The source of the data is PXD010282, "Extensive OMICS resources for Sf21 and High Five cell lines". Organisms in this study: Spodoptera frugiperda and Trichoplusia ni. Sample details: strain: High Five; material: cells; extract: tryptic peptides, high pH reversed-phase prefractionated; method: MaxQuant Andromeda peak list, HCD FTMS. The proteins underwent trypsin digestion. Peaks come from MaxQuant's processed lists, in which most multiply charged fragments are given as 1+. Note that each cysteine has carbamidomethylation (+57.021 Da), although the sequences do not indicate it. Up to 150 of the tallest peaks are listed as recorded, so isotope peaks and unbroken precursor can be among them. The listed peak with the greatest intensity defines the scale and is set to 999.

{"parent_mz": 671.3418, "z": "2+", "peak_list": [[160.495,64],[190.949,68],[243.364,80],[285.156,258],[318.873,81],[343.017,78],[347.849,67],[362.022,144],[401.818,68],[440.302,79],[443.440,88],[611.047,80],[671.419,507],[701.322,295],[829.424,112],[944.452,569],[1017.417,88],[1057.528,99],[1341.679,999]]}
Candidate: LGNIDKAEYYR (90%)
PTMs: none
Precursor mass error: -2.5 ppm
From protein: Trehalase (LOC113495826, A0A7E5VQM6)
Location: 387-397
Species: Trichoplusia ni
Neutral mass: 1340.669 Da
Residues the ladder does not order: L1-N3, A7-R11
Peaks accounted for: b3 = 285.16; y5 = 701.32; y6 = 829.42; y7 = 944.45; y8 = 1057.53; precursor = 1341.68